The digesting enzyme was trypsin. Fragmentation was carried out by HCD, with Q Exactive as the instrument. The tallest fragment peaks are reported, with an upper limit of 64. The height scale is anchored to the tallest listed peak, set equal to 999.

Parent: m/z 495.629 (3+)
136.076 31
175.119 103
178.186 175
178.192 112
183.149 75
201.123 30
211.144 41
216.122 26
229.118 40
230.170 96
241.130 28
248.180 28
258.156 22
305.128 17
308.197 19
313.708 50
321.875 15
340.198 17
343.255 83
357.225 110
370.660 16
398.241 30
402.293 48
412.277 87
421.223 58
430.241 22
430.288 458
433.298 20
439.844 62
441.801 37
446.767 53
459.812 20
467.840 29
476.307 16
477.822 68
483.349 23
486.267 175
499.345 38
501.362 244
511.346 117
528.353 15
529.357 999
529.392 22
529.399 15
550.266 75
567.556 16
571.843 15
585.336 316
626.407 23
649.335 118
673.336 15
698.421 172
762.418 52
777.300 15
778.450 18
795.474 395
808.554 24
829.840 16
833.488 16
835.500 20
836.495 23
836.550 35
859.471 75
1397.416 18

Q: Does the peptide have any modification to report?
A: Yes - a TMT 6/10/11-plex tag on the N-terminus and oxidation on M10.

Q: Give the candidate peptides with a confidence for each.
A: (tmt)-LSVPPLVEVM(ox)R (99%)

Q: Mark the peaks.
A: {"y1": 175.119, "int PL-CO": 183.149, "int VE-CO": 201.123, "int PL": 211.144, "int VE": 229.118, "intact tag": 230.170, "y2-CH4SO": 258.156, "y2-NH3": 305.128, "int PPL": 308.197, "b1": 343.255, "y3-CH4SO": 357.225, "y7-CH4SO^2+": 398.241, "a2": 402.293, "b2-H2O": 412.277, "y3": 421.223, "y7^2+": 430.241, "b2": 430.288, "y4-CH4SO": 486.267, "a3": 501.362, "b3-H2O": 511.346, "b3": 529.357, "y4": 550.266, "y5-CH4SO": 585.336, "b4": 626.407, "y5": 649.335, "y6-CH4SO": 698.421, "y6": 762.418, "y7-CH4SO": 795.474, "a6": 808.554, "b6": 836.550, "y7": 859.471}

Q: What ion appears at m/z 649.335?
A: m/z 649.335 = y5; the last 5 residues (VEVMR), charge 1+.

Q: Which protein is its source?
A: Basal cell adhesion molecule (BCAM, P50895), residues 35 to 45.